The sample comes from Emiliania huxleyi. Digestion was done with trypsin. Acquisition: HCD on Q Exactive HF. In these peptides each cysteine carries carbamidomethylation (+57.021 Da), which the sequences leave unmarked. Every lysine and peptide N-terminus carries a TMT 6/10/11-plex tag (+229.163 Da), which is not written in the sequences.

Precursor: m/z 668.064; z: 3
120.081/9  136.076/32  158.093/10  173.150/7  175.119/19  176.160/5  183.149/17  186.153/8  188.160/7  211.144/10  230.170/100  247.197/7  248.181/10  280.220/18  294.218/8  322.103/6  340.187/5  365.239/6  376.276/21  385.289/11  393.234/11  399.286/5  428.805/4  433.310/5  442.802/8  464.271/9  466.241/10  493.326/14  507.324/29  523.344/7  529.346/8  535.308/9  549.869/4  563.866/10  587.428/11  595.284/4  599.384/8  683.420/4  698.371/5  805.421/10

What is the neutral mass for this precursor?
2001.170 Da, which is the difference m/z − 1.00728 multiplied by 3.

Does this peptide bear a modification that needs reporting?
No modifications to list.

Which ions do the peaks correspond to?
230.170 intact tag
507.324 b5++
175.119 y1+
587.428 b1+
158.093 y1-NH3+
805.421 y7+
563.866 b6++
466.241 y4+
120.081 Imm-F
599.384 b7++
442.802 b4++
294.218 b1++
399.286 b3++
340.187 int(PLE)
595.284 y5+

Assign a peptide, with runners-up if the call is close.
* KPISELAPLEFSGR: 99%